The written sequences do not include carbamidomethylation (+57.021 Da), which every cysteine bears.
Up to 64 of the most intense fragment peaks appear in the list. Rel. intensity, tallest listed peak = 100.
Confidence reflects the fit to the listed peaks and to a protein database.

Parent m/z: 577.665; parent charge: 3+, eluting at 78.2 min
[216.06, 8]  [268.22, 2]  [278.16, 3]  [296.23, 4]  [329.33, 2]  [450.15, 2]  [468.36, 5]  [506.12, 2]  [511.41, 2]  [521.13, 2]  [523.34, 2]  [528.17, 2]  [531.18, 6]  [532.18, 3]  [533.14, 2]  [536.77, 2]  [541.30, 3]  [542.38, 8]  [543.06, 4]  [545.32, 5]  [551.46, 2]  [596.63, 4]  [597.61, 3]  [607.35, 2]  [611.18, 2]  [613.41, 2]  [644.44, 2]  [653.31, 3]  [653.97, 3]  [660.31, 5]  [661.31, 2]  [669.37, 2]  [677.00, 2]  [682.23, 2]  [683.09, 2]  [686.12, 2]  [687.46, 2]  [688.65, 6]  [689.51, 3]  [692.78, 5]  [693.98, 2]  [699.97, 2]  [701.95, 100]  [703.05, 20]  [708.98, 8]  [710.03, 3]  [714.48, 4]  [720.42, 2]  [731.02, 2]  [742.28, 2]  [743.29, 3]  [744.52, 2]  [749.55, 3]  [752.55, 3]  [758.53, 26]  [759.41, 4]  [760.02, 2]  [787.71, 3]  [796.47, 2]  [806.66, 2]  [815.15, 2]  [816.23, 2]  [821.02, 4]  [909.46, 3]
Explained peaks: y4 = 531.18; y5 +E = 660.31; y6 +K[+8.0142] = 796.47; y7 +L = 909.46; y10 2+ +IFK[+8.0142] = 653.31; y11 2+ +P = 701.95; y12 2+ +L = 758.53; b2 +TN = 216.06; b3 +L = 329.33; y5 M+1 = 661.31
Leading candidate: TNLPIFK[+8.0142]LK[+8.0142]ESCVR[+10.0083] (prob. 99%)
Modified residues: a heavy SILAC label on K7, a heavy SILAC label on K9 and a heavy SILAC label on R14
Backbone bonds with an ion: 7 of 13
Protein: Sorting nexin-12 (SNX12, Q9UMY4)
Location: 56-69
Precursor neutral mass: 1729.973 Da
Order taken from the database: T1-N2, I5-K7, S11-R14

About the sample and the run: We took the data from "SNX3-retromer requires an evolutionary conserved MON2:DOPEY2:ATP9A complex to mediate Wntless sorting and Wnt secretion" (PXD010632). The origin of the sample is Homo sapiens. Sample conditions: strain: RPE-1; material: cell lysate; extract: GFP nanotrap immunoprecipitation; silac channels: GFP (light), GFP-SNX3 (medium), GFP-SNX12 (heavy). Proteins were cut into peptides with trypsin. Measured on LTQ Orbitrap Velos (CID). MS2 resolution: low (0.5 m/z tolerance).